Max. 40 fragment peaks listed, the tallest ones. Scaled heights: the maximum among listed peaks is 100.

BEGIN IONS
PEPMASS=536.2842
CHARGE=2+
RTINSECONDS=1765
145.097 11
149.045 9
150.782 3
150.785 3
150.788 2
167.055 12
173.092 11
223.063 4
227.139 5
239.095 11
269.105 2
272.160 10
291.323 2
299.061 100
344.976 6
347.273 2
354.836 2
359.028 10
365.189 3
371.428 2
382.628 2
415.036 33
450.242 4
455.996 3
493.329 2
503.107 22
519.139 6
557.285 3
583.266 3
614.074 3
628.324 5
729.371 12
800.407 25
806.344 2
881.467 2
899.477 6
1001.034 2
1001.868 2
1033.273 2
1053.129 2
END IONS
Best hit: TAVATAAHMAK
Assignment confidence: 99%
Modified residues: none | Chemical formula: C45H78N14O14S | Calculated mass: 1070.5543 Da | Mass error: -0.4 ppm | Share of listed intensity explained: 27% | Cleavages seen: 5 of 10 | Protein: UspA domain-containing protein (CHLRE_15g638400v5, A0A2K3CWT8) | Protein's organism: Chlamydomonas reinhardtii | Measured neutral mass: 1070.554 Da
Ions assigned:
* 145.097 = a2
* 173.092 = b2
* 272.160 = b3
* 365.189 = y7²⁺
* 450.242 = y9²⁺
* 557.285 = y5
* 628.324 = y6
* 729.371 = y7
* 800.407 = y8
* 881.467 = y9-H2O
* 899.477 = y9

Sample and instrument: The material is from Chlamydomonas reinhardtii. Recorded for this sample: material: soluble secretome of mating gametes; extract: SDS-PAGE gel slice, tryptic digest. Protease for the digest: trypsin. Measured on Orbitrap Fusion.